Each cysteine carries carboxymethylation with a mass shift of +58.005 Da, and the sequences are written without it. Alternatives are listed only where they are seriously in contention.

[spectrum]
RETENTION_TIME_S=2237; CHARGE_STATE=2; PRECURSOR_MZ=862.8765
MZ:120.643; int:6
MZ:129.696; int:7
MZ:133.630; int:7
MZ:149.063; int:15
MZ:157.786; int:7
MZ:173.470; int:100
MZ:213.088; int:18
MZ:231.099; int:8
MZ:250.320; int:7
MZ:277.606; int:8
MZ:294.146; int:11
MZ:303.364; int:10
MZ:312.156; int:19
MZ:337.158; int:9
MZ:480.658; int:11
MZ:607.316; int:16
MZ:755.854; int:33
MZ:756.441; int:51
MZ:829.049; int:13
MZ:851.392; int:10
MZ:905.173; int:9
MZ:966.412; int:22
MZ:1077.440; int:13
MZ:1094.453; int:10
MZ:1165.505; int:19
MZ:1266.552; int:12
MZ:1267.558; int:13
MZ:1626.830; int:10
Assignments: y(9) 966.412 | y(11) 1165.505 | b(3)-H2O 312.156 | b(2)-H2O 213.088 | y(6) 607.316 | y(12) isotope 1267.558 | y(10)-NH3 1077.440 | y(12) 1266.552 | y(10) 1094.453 | y(8) 851.392 | b(2) 231.099
Leading candidate: ETVETAQDDETSSQGK
Conf.: 90%
Close rivals: -
PTMs: none | Error: +0.0 ppm | Explained intensity: 34% | Cleavages seen: 7 of 15 | Neutral mass: 1723.738 Da

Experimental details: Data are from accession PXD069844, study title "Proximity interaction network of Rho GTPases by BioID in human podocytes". The sample was prepared from Homo sapiens. The peptides result from digestion with trypsin. Measured on Orbitrap Fusion.